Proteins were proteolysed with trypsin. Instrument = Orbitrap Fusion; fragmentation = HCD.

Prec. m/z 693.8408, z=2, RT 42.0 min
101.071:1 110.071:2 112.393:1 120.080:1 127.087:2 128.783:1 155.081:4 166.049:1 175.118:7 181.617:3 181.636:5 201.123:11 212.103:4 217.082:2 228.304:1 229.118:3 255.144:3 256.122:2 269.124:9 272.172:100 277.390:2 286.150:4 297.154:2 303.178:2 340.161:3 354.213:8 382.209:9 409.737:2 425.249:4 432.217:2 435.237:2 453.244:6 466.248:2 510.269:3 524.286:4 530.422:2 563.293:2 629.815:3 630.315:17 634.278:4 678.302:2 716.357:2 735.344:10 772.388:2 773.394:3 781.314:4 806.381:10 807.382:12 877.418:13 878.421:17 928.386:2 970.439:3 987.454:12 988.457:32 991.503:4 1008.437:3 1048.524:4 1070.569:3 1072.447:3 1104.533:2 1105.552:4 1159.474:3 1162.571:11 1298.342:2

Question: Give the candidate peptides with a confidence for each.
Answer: GAPGGGLAAGYQDPR (secure, 99%)

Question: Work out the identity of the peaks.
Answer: 101.071: a2; 175.118: y1; 212.103: int(PGG); 255.144: y2-NH3; 269.124: int(PGGG); 272.172: y2; 340.161: b5; 382.209: int(PGGGL); 453.244: int(PGGGLA); 510.269: b7; 563.293: b8-H2O; 629.815: y13++; 735.344: y6; 806.381: y7; 877.418: y8; 1104.533: y11

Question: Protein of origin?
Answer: YTH domain-containing protein ECT2 (ECT2, Q9LJE5), residues 228 to 242 (shared; other genes: 1).

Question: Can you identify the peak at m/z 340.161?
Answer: m/z 340.161 is identified as b5, representing the first 5 residues (GAPGG), charge 1+.

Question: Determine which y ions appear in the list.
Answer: y1, y2, y6, y7, y8, y11 and y13.